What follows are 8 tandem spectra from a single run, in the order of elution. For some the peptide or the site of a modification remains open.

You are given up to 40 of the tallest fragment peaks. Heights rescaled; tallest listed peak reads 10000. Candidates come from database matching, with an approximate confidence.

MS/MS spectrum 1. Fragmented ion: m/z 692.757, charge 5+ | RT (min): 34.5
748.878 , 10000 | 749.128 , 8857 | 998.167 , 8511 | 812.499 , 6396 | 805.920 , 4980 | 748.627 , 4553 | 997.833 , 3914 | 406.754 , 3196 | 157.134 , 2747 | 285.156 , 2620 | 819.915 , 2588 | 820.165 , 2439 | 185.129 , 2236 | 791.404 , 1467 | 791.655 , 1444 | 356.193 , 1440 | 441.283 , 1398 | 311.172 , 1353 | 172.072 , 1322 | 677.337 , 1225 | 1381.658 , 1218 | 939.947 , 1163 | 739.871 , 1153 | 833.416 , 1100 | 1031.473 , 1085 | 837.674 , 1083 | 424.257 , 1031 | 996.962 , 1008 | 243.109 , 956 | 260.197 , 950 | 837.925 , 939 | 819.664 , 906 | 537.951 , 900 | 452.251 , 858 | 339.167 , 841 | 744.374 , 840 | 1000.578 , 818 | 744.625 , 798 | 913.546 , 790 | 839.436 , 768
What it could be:
* LANGLPLGRAAGTDSFNGHPPQGC[+57.0215]ASTPVARELK (60%)
Marked peaks:
748.878 , 10000 [y14-NH3 2+] | 749.128 , 8857 [?] | 998.167 , 8511 [y29 3+ M+1] | 812.499 , 6396 [y7] | 805.920 , 4980 [y15 2+] | 748.627 , 4553 [?] | 997.833 , 3914 [y29 3+] | 406.754 , 3196 [y7 2+] | 157.134 , 2747 [a2] | 285.156 , 2620 [internal NGL] | 819.915 , 2588 [b17-NH3 2+] | 820.165 , 2439 [?] | 185.129 , 2236 [b2] | 791.404 , 1467 [?] | 791.655 , 1444 [?] | 356.193 , 1440 [b4] | 441.283 , 1398 [?] | 311.172 , 1353 [?] | 172.072 , 1322 [internal NG] | 677.337 , 1225 [?] | 1381.658 , 1218 [?] | 939.947 , 1163 [?] | 739.871 , 1153 [?] | 833.416 , 1100 [?] | 1031.473 , 1085 [?] | 837.674 , 1083 [?] | 424.257 , 1031 [?] | 996.962 , 1008 [?] | 243.109 , 956 [internal ANG] | 260.197 , 950 [y2] | 837.925 , 939 [?] | 819.664 , 906 [?] | 537.951 , 900 [?] | 452.251 , 858 [b5-NH3] | 339.167 , 841 [b4-NH3] | 744.374 , 840 [?] | 1000.578 , 818 [y9] | 744.625 , 798 [?] | 913.546 , 790 [y8] | 839.436 , 768 [?]

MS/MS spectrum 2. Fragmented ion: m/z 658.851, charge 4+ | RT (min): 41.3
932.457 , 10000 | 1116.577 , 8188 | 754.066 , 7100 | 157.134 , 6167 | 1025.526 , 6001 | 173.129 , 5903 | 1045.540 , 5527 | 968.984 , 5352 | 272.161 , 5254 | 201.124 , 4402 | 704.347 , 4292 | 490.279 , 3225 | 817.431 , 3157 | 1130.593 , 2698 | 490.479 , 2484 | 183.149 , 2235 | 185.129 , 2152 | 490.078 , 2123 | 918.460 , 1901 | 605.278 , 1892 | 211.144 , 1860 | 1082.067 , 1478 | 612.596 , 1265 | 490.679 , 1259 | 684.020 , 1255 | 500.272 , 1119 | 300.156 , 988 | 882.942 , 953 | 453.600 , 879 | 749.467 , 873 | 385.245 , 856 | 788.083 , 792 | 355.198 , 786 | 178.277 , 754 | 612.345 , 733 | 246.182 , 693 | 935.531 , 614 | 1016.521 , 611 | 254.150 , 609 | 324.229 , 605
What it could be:
* AISTPIITAQLDKDDDADYARLVK (90%)
Calculated mass: 2631.3756 Da
Marked peaks:
932.457 , 10000 [?] | 1116.577 , 8188 [?] | 754.066 , 7100 [y20 3+] | 157.134 , 6167 [a2] | 1025.526 , 6001 [y18 2+] | 173.129 , 5903 [?] | 1045.540 , 5527 [?] | 968.984 , 5352 [y17 2+] | 272.161 , 5254 [b3] | 201.124 , 4402 [?] | 704.347 , 4292 [?] | 490.279 , 3225 [?] | 817.431 , 3157 [?] | 1130.593 , 2698 [y20 2+] | 490.479 , 2484 [?] | 183.149 , 2235 [internal PI-CO] | 185.129 , 2152 [b2] | 490.078 , 2123 [?] | 918.460 , 1901 [y16 2+] | 605.278 , 1892 [?] | 211.144 , 1860 [internal PI] | 1082.067 , 1478 [y19 2+] | 612.596 , 1265 [?] | 490.679 , 1259 [?] | 684.020 , 1255 [y18 3+] | 500.272 , 1119 [?] | 300.156 , 988 [?] | 882.942 , 953 [y15 2+] | 453.600 , 879 [?] | 749.467 , 873 [y6] | 385.245 , 856 [?] | 788.083 , 792 [?] | 355.198 , 786 [b4-H2O] | 178.277 , 754 [?] | 612.345 , 733 [?] | 246.182 , 693 [y2] | 935.531 , 614 [y8] | 1016.521 , 611 [y18-H2O 2+] | 254.150 , 609 [b3-H2O] | 324.229 , 605 [internal PII]
Probably co-isolated: SLALDIVDEDVK (2+), giving b2 201.124, b4 385.245, b5 500.272, y5 605.278, y6 704.347, y7 817.431, y8 932.457, y9 1045.540, y10 1116.577

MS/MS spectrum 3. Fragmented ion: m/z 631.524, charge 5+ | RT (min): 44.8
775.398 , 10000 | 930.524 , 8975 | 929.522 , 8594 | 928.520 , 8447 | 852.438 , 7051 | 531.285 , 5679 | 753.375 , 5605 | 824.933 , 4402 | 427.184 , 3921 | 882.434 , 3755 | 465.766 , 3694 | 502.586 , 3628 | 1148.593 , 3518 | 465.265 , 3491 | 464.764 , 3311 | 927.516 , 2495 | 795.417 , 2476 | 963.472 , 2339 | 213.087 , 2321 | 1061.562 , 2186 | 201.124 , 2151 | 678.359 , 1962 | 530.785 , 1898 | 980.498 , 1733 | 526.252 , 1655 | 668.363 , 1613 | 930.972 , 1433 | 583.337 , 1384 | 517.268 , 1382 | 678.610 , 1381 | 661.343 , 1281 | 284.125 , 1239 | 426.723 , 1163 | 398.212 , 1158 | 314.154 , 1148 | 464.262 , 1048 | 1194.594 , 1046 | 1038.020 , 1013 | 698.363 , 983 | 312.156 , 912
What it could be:
* GPEVDIRDPKVDIDVPDVDVQGPDWHLK (90%)
Calculated mass: 3152.5778 Da
Protein match: Neuroblast differentiation-associated protein AHNAK (AHNAK, Q09666)
Marked peaks:
775.398 , 10000 [b14 2+] | 930.524 , 8975 [?] | 929.522 , 8594 [?] | 928.520 , 8447 [?] | 852.438 , 7051 [y7] | 531.285 , 5679 [y9-H2O 2+] | 753.375 , 5605 [y13 2+] | 824.933 , 4402 [b15 2+] | 427.184 , 3921 [internal DVPD] | 882.434 , 3755 [b8] | 465.766 , 3694 [?] | 502.586 , 3628 [y13 3+] | 1148.593 , 3518 [?] | 465.265 , 3491 [?] | 464.764 , 3311 [?] | 927.516 , 2495 [?] | 795.417 , 2476 [y6] | 963.472 , 2339 [y8-NH3] | 213.087 , 2321 [internal DP] | 1061.562 , 2186 [y9-H2O] | 201.124 , 2151 [?] | 678.359 , 1962 [?] | 530.785 , 1898 [?] | 980.498 , 1733 [y8] | 526.252 , 1655 [internal PDVDV] | 668.363 , 1613 [internal PKVDID] | 930.972 , 1433 [b17 2+] | 583.337 , 1384 [y4] | 517.268 , 1382 [b14 3+] | 678.610 , 1381 [?] | 661.343 , 1281 [b12 2+] | 284.125 , 1239 [b3] | 426.723 , 1163 [y7 2+] | 398.212 , 1158 [y6 2+] | 314.154 , 1148 [?] | 464.262 , 1048 [?] | 1194.594 , 1046 [y10] | 1038.020 , 1013 [b19 2+] | 698.363 , 983 [y5] | 312.156 , 912 [internal DVP]

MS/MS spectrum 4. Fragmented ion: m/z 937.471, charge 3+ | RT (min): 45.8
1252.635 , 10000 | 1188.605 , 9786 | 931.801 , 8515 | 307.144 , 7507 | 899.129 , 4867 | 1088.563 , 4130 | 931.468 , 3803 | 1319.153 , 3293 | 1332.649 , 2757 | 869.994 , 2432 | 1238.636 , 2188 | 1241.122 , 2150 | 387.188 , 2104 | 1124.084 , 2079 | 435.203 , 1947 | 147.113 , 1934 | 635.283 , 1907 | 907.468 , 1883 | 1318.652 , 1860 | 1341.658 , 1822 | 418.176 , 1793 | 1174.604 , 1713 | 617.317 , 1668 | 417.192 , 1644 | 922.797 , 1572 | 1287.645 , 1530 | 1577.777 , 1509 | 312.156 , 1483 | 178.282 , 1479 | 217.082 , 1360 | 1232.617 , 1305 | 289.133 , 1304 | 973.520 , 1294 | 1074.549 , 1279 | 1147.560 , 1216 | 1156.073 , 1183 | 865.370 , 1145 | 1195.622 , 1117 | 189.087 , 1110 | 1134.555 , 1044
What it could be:
* DTLGLFLREGSASTEVLRTEAEQC[+57.0215]K (99%)
Calculated mass: 2809.3916 Da
Marked peaks:
1252.635 , 10000 [b23 2+] | 1188.605 , 9786 [b22 2+] | 931.801 , 8515 [prec-NH3 3+] | 307.144 , 7507 [y2] | 899.129 , 4867 [y24 3+] | 1088.563 , 4130 [b20 2+] | 931.468 , 3803 [prec-H2O 3+] | 1319.153 , 3293 [?] | 1332.649 , 2757 [b24 2+] | 869.994 , 2432 [?] | 1238.636 , 2188 [?] | 1241.122 , 2150 [y22 2+] | 387.188 , 2104 [b4] | 1124.084 , 2079 [b21 2+] | 435.203 , 1947 [y3] | 147.113 , 1934 [y1] | 635.283 , 1907 [y5] | 907.468 , 1883 [?] | 1318.652 , 1860 [?] | 1341.658 , 1822 [?] | 418.176 , 1793 [y3-NH3] | 1174.604 , 1713 [?] | 617.317 , 1668 [y10 2+] | 417.192 , 1644 [y3-H2O] | 922.797 , 1572 [?] | 1287.645 , 1530 [?] | 1577.777 , 1509 [b15] | 312.156 , 1483 [b3-H2O] | 178.282 , 1479 [?] | 217.082 , 1360 [b2] | 1232.617 , 1305 [y22-NH3 2+] | 289.133 , 1304 [y2-H2O] | 973.520 , 1294 [b18 2+] | 1074.549 , 1279 [?] | 1147.560 , 1216 [y20-NH3 2+] | 1156.073 , 1183 [y20 2+] | 865.370 , 1145 [y7] | 1195.622 , 1117 [?] | 189.087 , 1110 [a2] | 1134.555 , 1044 [y9]

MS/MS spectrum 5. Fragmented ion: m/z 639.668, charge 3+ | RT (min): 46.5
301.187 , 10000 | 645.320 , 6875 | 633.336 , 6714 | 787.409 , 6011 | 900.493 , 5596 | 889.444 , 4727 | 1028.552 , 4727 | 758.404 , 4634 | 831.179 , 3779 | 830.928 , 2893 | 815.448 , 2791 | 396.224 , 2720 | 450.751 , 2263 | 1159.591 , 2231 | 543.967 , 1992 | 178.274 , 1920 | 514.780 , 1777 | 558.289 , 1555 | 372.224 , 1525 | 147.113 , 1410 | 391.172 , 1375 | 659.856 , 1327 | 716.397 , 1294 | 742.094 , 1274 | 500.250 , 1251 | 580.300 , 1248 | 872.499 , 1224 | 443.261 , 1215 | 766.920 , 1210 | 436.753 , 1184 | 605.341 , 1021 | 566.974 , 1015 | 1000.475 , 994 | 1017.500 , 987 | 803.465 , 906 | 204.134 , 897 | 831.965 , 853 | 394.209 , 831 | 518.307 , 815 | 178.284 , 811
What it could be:
* DTRFIPGLQMLSDAAPGK (99%)
Calculated mass: 1915.9826 Da
Marked peaks:
301.187 , 10000 [y3] | 645.320 , 6875 [y7] | 633.336 , 6714 [b5] | 787.409 , 6011 [b7] | 900.493 , 5596 [b8] | 889.444 , 4727 [y9] | 1028.552 , 4727 [b9] | 758.404 , 4634 [y8] | 831.179 , 3779 [?] | 830.928 , 2893 [?] | 815.448 , 2791 [?] | 396.224 , 2720 [internal PGLQ] | 450.751 , 2263 [b8 2+] | 1159.591 , 2231 [b10] | 543.967 , 1992 [?] | 178.274 , 1920 [?] | 514.780 , 1777 [b9 2+] | 558.289 , 1555 [y6] | 372.224 , 1525 [y4] | 147.113 , 1410 [y1] | 391.172 , 1375 [?] | 659.856 , 1327 [?] | 716.397 , 1294 [?] | 742.094 , 1274 [?] | 500.250 , 1251 [y10-H2O 2+] | 580.300 , 1248 [b10 2+] | 872.499 , 1224 [a8] | 443.261 , 1215 [y5] | 766.920 , 1210 [?] | 436.753 , 1184 [?] | 605.341 , 1021 [a5] | 566.974 , 1015 [?] | 1000.475 , 994 [y10-NH3] | 1017.500 , 987 [y10] | 803.465 , 906 [?] | 204.134 , 897 [y2] | 831.965 , 853 [?] | 394.209 , 831 [b7 2+] | 518.307 , 815 [internal TRFI] | 178.284 , 811 [?]

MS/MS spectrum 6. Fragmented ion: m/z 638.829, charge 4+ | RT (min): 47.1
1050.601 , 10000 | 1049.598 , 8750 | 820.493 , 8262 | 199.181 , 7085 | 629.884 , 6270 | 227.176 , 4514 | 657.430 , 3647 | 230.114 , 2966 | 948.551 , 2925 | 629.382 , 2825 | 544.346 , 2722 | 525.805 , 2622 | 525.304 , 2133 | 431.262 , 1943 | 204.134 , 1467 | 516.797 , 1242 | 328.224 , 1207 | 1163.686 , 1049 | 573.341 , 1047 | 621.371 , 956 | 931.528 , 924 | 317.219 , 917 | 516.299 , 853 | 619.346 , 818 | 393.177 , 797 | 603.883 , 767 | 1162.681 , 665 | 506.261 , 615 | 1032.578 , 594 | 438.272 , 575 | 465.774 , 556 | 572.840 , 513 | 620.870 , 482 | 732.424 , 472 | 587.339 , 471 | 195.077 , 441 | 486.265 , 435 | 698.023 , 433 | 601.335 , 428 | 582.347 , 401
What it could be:
* RFTAGAFSDHMALLRAFQAWQK (45%)
* WLRNIDEHANEDVERMLLGNK (15%)
Another sequence also explains some of the peaks.
Marked peaks for the leading candidate:
1050.601 , 10000 [?] | 1049.598 , 8750 [?] | 820.493 , 8262 [?] | 199.181 , 7085 [?] | 629.884 , 6270 [?] | 227.176 , 4514 [?] | 657.430 , 3647 [?] | 230.114 , 2966 [?] | 948.551 , 2925 [?] | 629.382 , 2825 [?] | 544.346 , 2722 [?] | 525.805 , 2622 [?] | 525.304 , 2133 [?] | 431.262 , 1943 [?] | 204.134 , 1467 [?] | 516.797 , 1242 [?] | 328.224 , 1207 [?] | 1163.686 , 1049 [?] | 573.341 , 1047 [?] | 621.371 , 956 [?] | 931.528 , 924 [?] | 317.219 , 917 [?] | 516.299 , 853 [?] | 619.346 , 818 [?] | 393.177 , 797 [?] | 603.883 , 767 [?] | 1162.681 , 665 [?] | 506.261 , 615 [?] | 1032.578 , 594 [?] | 438.272 , 575 [?] | 465.774 , 556 [?] | 572.840 , 513 [?] | 620.870 , 482 [?] | 732.424 , 472 [?] | 587.339 , 471 [?] | 195.077 , 441 [?] | 486.265 , 435 [?] | 698.023 , 433 [b19 3+] | 601.335 , 428 [?] | 582.347 , 401 [?]
Probably co-isolated: LLTQYILNLGK (2+), giving y2 204.134, b2 227.176, y3 317.219, b3 328.224, y4 431.262, y5 544.346, b5 619.346, y6 657.430, b6 732.424, y7 820.493, y8 948.551, y9 1049.598, y10 1162.681

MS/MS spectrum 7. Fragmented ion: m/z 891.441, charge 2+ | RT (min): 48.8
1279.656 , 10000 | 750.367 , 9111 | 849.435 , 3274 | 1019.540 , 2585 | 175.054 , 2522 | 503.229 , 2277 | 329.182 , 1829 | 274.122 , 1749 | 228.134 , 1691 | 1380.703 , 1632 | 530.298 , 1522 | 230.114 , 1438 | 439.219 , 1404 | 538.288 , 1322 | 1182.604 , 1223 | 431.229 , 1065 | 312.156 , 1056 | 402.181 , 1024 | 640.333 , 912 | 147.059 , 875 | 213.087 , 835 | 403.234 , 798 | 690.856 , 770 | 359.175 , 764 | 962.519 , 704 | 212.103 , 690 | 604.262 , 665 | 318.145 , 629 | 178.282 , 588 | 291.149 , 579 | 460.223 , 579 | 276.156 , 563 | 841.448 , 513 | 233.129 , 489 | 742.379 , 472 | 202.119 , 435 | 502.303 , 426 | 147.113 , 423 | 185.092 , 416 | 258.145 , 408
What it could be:
* LC[+57.0215]QGRVFSSGNAVVC[+57.0215]K (35%)
* YMKQVQALGPQMMEK (20%)
Another sequence also explains some of the peaks.
Marked peaks for the leading candidate:
1279.656 , 10000 [?] | 750.367 , 9111 [?] | 849.435 , 3274 [?] | 1019.540 , 2585 [?] | 175.054 , 2522 [?] | 503.229 , 2277 [?] | 329.182 , 1829 [?] | 274.122 , 1749 [b2] | 228.134 , 1691 [?] | 1380.703 , 1632 [y13] | 530.298 , 1522 [?] | 230.114 , 1438 [?] | 439.219 , 1404 [?] | 538.288 , 1322 [?] | 1182.604 , 1223 [?] | 431.229 , 1065 [?] | 312.156 , 1056 [?] | 402.181 , 1024 [b3] | 640.333 , 912 [?] | 147.059 , 875 [?] | 213.087 , 835 [?] | 403.234 , 798 [?] | 690.856 , 770 [y13 2+] | 359.175 , 764 [?] | 962.519 , 704 [?] | 212.103 , 690 [?] | 604.262 , 665 [?] | 318.145 , 629 [?] | 178.282 , 588 [?] | 291.149 , 579 [?] | 460.223 , 579 [?] | 276.156 , 563 [?] | 841.448 , 513 [?] | 233.129 , 489 [?] | 742.379 , 472 [?] | 202.119 , 435 [?] | 502.303 , 426 [?] | 147.113 , 423 [y1] | 185.092 , 416 [?] | 258.145 , 408 [?]

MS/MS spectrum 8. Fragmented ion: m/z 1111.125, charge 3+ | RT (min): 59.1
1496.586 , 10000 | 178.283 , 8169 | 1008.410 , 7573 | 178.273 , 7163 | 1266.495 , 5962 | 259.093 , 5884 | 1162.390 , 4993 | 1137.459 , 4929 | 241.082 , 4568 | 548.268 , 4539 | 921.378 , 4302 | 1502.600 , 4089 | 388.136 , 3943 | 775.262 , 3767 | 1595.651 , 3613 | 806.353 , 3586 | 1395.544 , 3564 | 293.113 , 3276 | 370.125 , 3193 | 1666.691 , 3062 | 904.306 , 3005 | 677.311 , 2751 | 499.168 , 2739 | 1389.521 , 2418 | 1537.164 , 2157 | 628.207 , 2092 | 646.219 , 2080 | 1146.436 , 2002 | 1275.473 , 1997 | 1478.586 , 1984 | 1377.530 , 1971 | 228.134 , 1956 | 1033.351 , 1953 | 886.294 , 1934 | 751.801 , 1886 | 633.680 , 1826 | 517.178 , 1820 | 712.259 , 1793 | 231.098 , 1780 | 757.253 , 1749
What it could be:
* EEEEEEEEEINIYAVTEEESDEEGSQEK (99%)
Calculated mass: 3330.3431 Da
Protein match: Pre-mRNA-splicing factor ISY1 homolog (ISY1, Q9ULR0)
Marked peaks:
1496.586 , 10000 [y13] | 178.283 , 8169 [?] | 1008.410 , 7573 [y9] | 178.273 , 7163 [?] | 1266.495 , 5962 [y11] | 259.093 , 5884 [b2] | 1162.390 , 4993 [b9] | 1137.459 , 4929 [y10] | 241.082 , 4568 [b2-H2O] | 548.268 , 4539 [y5] | 921.378 , 4302 [y8] | 1502.600 , 4089 [b12] | 388.136 , 3943 [b3] | 775.262 , 3767 [b6] | 1595.651 , 3613 [y14] | 806.353 , 3586 [y7] | 1395.544 , 3564 [y12] | 293.113 , 3276 [?] | 370.125 , 3193 [b3-H2O] | 1666.691 , 3062 [y15] | 904.306 , 3005 [b7] | 677.311 , 2751 [y6] | 499.168 , 2739 [b4-H2O] | 1389.521 , 2418 [b11] | 1537.164 , 2157 [?] | 628.207 , 2092 [b5-H2O] | 646.219 , 2080 [b5] | 1146.436 , 2002 [?] | 1275.473 , 1997 [b10] | 1478.586 , 1984 [y13-H2O] | 1377.530 , 1971 [y12-H2O] | 228.134 , 1956 [internal IN] | 1033.351 , 1953 [b8] | 886.294 , 1934 [b7-H2O] | 751.801 , 1886 [?] | 633.680 , 1826 [?] | 517.178 , 1820 [b4] | 712.259 , 1793 [?] | 231.098 , 1780 [a2] | 757.253 , 1749 [b6-H2O]

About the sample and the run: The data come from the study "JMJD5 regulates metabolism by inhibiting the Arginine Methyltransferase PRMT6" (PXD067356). The study's record names Homo sapiens and Mus musculus. Sample details: genotype: JMJD5 wild type. The protease used was trypsin. Data were collected with HCD fragmentation on Orbitrap Fusion Lumos.